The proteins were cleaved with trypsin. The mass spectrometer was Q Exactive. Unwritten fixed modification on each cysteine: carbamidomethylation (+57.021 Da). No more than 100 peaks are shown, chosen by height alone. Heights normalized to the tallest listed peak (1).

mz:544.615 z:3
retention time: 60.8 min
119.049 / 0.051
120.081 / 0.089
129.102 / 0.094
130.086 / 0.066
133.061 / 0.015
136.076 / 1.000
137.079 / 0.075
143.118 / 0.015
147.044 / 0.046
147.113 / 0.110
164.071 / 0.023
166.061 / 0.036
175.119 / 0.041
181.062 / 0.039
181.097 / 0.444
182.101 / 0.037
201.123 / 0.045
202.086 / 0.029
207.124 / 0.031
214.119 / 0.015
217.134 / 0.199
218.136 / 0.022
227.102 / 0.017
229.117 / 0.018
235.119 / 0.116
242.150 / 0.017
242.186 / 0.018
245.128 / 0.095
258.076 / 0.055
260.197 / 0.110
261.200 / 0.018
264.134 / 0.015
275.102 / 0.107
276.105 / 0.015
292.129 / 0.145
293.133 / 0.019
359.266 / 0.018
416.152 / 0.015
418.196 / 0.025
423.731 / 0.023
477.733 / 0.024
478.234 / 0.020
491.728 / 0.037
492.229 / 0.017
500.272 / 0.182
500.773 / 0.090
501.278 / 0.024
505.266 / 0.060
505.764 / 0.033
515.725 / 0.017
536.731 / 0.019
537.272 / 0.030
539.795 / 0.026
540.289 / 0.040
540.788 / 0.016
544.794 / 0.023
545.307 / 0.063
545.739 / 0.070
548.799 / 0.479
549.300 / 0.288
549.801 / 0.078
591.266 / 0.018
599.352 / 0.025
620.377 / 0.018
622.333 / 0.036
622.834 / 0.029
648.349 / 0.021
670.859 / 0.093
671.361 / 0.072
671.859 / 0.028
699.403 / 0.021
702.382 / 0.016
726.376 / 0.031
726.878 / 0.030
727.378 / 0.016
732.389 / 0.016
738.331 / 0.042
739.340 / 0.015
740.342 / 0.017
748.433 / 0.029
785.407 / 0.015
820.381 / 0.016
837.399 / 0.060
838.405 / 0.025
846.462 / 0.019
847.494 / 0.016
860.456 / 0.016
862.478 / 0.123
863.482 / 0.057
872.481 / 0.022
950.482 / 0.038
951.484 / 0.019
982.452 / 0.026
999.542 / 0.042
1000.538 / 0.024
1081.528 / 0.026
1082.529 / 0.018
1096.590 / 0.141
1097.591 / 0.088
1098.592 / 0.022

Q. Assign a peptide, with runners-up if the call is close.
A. YQPFPHNQNFVLK
Posterior probability: 99%

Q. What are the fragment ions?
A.
Imm-Y	136.076
y9++	548.799
y9++ isotope	549.300
PF-CO internal	217.134
y8++	500.272
b2	292.129
y9	1096.590
y7	862.478
PH internal	235.119
y1	147.113
y2	260.197
b2-NH3	275.102
PF internal	245.128
y1-H2O	129.102
y11++	670.859
y8++ isotope	500.773
Imm-F	120.081
y9 isotope	1097.591
y9++ 2nd isotope	549.801
Imm-Y isotope	137.079
y11++ isotope	671.361
y1-NH3	130.086
y7 isotope	863.482
y8	999.542
PHNQNF internal	738.331
y9-NH3++	540.289
y10++	622.333
PH-CO internal	207.124
y12-NH3++	726.376
y12-NH3++ isotope	726.878
y6	748.433
y10++ isotope	622.834
y11++ 2nd isotope	671.859
y8++ 2nd isotope	501.278
y8 isotope	1000.538
PF-CO internal isotope	218.136
y9 2nd isotope	1098.592
b2 isotope	293.133
y2 isotope	261.200
y3	359.266
PHNQN internal	591.266
y5	620.377
y2-H2O	242.186
y9-NH3++ isotope	540.788
y12-NH3++ 2nd isotope	727.378
b2-NH3 isotope	276.105
PHNQNF internal isotope	739.340
a2	264.134

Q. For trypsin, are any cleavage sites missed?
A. No site was missed.